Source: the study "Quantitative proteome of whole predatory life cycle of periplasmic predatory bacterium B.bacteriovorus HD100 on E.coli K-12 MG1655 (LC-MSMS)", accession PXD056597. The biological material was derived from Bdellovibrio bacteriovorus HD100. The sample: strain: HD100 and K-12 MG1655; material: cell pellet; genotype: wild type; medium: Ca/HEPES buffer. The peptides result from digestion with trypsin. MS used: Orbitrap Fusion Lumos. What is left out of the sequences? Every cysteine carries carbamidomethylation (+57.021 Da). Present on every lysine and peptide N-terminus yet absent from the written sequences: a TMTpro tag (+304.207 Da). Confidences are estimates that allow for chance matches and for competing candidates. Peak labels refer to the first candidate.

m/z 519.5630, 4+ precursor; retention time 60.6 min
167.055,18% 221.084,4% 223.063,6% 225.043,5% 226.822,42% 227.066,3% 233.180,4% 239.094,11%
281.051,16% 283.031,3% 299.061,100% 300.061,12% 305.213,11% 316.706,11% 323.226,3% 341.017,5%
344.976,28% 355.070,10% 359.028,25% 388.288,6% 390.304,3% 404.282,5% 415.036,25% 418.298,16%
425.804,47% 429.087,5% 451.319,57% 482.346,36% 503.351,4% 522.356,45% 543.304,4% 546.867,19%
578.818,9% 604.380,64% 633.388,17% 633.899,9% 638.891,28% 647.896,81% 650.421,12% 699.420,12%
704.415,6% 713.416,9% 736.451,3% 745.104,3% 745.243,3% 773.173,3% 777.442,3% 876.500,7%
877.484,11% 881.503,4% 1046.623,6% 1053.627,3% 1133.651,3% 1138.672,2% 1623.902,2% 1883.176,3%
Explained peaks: 451.319: y1 +K, 522.356: y2 +A, 650.421: y3 +Q, 418.298: b1 +I, 425.804: b2 2+ +K, 482.346: b3 2+ +I, 546.867: b4 2+ +E, 604.380: b5 2+ +D, 647.896: b6 2+ +S, 713.416: b7 2+ +M, 777.442: b8 2+ +Q, 633.388: y3-NH3, 638.891: b6-H2O 2+, 704.415: b7-H2O 2+, 390.304: a1, 305.213: whole tag
Putative IDs:
#1 IKIEDSMQAK - 0.99
Formula: C73[13C]21H162N16[15N]6O26S | Calculated monoisotopic mass: 2074.2278 Da | Mass error: -2.4 ppm | Matched intensity: 51% | Backbone bonds with an ion: 9 of 9 | Protein's organism: Bdellovibrio bacteriovorus | Observed mass: 2074.223 Da